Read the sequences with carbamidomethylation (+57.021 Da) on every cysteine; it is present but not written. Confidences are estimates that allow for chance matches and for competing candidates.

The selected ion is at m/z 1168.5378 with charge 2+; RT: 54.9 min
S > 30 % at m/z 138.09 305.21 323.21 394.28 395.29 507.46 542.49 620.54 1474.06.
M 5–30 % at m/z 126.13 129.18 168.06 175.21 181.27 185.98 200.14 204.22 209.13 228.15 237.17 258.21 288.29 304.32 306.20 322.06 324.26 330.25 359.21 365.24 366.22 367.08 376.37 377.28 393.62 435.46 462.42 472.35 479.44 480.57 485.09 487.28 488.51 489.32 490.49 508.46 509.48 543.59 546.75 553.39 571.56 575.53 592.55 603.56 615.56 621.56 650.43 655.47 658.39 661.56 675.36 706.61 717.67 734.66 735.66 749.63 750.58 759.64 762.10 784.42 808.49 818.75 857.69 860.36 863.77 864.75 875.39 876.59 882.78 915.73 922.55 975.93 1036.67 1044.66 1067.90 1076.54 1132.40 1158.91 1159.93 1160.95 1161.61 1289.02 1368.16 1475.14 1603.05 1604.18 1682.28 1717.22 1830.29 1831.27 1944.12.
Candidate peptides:
1. GQHALLNEGEENEMEIFGYR 0.99
Elemental formula: C100H150N28O35S; Error: +3.1 ppm; Intensity explained: 54%; Backbone bonds with an ion: 12 of 19; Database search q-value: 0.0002; Neutral mass: 2335.061 Da; Order taken from the database: G1-H3, G9-E11, E13-M14, F17-Y19
Interpreted peaks:
y1	175.21
y4	542.49
y5	655.47
y6	784.42
y8	1044.66
y9	1158.91
y12	1474.06
y13	1603.05
b3	323.21
b4	394.28
b5	507.46
b6	620.54
b7	734.66
b8	863.77
b2-H2O	168.06
b3-H2O	305.21
b4-H2O	376.37
b5-H2O	489.32
b6-NH3	603.56
b7-NH3	717.67
b11-NH3	1161.61
a4	366.22
a5	479.44
a6	592.55
a7	706.61
b4-NH3 or y3-H2O	377.28
y7 or y15(2+)	915.73
b5+i	508.46
y4+i	543.59
b6+i	621.56
b7+i	735.66
b8+i	864.75
y12+i	1475.14
y13+i	1604.18

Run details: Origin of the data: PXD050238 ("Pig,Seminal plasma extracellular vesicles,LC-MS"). Taxon: Sus scrofa domesticus. Conditions of this sample: strain: Yorkshire; material: seminal plasma extracellular vesicles; extract: ultracentrifugation-isolated vesicles, urea lysis, FASP trypsin digest. The proteins were cleaved with trypsin. Fragmentation: HCD; instrument: Orbitrap Fusion. Low-resolution MS/MS; allow 0.5 m/z on fragment masses.